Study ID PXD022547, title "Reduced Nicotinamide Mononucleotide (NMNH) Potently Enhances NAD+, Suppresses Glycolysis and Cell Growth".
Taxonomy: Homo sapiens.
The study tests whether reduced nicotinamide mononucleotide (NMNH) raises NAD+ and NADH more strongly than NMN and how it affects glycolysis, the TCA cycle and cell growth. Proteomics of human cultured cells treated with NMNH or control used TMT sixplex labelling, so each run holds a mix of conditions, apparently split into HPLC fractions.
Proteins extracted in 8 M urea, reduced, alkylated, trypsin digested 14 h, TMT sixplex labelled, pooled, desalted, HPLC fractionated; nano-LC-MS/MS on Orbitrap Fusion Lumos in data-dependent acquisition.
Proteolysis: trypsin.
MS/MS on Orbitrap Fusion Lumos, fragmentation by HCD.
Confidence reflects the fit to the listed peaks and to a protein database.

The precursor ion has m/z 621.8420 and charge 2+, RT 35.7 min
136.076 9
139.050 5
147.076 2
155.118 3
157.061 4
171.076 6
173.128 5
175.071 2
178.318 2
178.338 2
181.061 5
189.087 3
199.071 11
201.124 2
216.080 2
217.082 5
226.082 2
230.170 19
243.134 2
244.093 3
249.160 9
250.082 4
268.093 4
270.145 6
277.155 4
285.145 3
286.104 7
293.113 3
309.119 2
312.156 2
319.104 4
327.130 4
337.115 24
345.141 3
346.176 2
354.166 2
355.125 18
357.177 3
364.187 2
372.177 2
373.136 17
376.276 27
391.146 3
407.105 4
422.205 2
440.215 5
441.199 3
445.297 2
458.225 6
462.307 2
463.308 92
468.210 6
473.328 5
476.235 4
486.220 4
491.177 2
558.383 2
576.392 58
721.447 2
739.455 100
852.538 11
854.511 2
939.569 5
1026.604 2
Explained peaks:
136.076	imm. Y
147.076	int. SS-28
157.061	int. SS-18
173.128	int. SI-28
175.071	int. SS
189.087	a2
199.071	b2-18
201.124	int. SI
217.082	b2
230.170	whole tag
249.160	int. IY-28
277.155	int. IY
286.104	b3-18
346.176	int. SIY-18
364.187	int. SIY
373.136	b4-18
376.276	y1
391.146	b4
445.297	y2-18
463.308	y2
486.220	b5-18
558.383	y3-18
576.392	y3
721.447	y4-18
739.455	y4
852.538	y5
939.569	y6
1026.604	y7
Top candidate: ESSSIYISK(+229.16) (firm)
Modified residues: a TMT 6/10/11-plex tag on K9
Precursor error: -0.9 ppm
Matched intensity: 73%
Bonds covered: 7 of 8
From protein: UDP-glucose 6-dehydrogenase (UGDH, O60701)
Observed mass: 1241.669 Da
Residues whose order the peaks leave open: E1-S2